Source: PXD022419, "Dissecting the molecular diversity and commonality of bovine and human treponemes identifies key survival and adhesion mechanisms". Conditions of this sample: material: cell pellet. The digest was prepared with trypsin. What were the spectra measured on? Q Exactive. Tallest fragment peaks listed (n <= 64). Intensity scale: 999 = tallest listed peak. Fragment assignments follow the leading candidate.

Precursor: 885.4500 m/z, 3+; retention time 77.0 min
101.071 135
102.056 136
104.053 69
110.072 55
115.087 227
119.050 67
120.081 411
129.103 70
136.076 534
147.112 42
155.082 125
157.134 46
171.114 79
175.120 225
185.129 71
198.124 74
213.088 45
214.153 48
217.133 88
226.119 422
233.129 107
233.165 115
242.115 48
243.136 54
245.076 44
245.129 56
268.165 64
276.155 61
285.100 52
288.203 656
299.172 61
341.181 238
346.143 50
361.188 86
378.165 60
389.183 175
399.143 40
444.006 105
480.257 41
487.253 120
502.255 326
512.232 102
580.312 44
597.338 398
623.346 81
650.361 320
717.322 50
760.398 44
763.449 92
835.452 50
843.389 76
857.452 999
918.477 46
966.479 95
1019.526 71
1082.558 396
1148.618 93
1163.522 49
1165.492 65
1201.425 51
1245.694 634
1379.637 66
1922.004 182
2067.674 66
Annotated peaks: 147.112 [y1]; 276.155 [y2]; 502.255 [y4]; 285.100 [b2]; 399.143 [b3]; 512.232 [b4]; 835.452 [b7]; 966.479 [b8]; 129.103 [y1-H2O]; 760.398 [b13-H2O^2+]; 102.056 [imm. E]; 104.053 [imm. M]; 110.072 [imm. H]; 120.081 [imm. F]
Candidate: M[Oxidation]HNIPLIMVDIPFSNTVDVPEEK, 0.90
Calculated monoisotopic mass: 2653.3132 Da
Observed mass: 2653.328 Da